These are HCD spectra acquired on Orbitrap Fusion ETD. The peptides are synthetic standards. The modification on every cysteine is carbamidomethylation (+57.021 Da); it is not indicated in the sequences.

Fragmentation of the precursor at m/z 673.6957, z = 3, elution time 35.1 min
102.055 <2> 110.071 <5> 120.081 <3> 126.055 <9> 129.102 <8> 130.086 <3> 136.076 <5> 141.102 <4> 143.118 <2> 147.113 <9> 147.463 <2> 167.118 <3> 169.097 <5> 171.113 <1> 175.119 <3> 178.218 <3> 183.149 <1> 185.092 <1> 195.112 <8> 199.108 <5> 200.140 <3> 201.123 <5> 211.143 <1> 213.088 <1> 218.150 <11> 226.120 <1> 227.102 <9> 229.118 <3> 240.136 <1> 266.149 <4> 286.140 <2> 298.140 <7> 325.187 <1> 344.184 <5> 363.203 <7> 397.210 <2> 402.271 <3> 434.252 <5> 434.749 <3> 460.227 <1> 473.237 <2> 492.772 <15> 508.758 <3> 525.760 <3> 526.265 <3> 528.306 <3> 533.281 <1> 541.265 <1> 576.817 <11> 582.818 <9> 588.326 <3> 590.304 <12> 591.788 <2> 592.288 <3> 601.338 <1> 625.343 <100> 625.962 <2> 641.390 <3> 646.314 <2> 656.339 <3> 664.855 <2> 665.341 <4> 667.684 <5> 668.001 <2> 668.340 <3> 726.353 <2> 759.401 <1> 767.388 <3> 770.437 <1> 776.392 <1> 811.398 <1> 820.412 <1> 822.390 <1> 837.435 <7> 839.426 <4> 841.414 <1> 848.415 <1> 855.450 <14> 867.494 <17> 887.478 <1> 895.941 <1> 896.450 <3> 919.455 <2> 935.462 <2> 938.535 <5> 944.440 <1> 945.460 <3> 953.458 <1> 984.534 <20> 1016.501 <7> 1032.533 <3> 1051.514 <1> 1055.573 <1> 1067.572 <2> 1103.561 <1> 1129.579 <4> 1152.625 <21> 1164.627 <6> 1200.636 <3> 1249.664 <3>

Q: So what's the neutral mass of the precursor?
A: 2018.065 Da, obtained as 3 × (m/z − 1.00728).

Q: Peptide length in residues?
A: 21 residues.

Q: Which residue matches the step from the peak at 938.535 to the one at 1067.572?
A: With a residue mass of 129.043, glutamate (E) matches the gap of 129.037.

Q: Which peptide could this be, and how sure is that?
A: HPQGLGPPAPEAPELGGPGLK, probability 99%

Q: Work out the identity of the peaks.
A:
- 867.494: y(9)
- 855.450: b(9)
- 590.304: b(6)
- 582.818: y(12)²⁺
- 227.102: int. PE
- 147.113: y(1)
- 195.112: int. PP
- 129.102: y(1)-H2O
- 837.435: b(9)-H2O
- 363.203: int. PPAP
- 298.140: int. APE
- 1164.627: y(12)
- 110.071: imm(H)
- 938.535: y(10)
- 344.184: b(7)²⁺
- 169.097: int. PA
- 434.252: y(9)²⁺
- 199.108: int. PE-CO
- 667.684: prec-H2O³⁺
- 266.149: int. PPA
- 141.102: int. PA-CO
- 130.086: y(1)-NH3
- 668.340: prec-NH3³⁺ 13C
- 528.306: y(6)
- 641.390: y(7)
- 167.118: int. PP-CO
- 1249.664: b(13)
- 434.749: y(9)²⁺ 13C
- 767.388: b(8)-NH3
- 397.210: int. PELG
- 1067.572: y(11)
- 668.001: prec-NH3³⁺
- 935.462: b(10)-NH3
- 143.118: int. GL-CO
- 102.055: imm(E)
- 171.113: int. GL
- 533.281: b(5)
- 541.265: b(11)²⁺
- 325.187: int. GLGP
- 226.120: int. PQ
- 770.437: y(8)

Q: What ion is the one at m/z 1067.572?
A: The peak at m/z 1067.572 is y(11): the last 11 residues (EAPELGGPGLK), charge 1+.

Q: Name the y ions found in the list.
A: y1, y6, y7, y8, y9, y10, y11 and y12.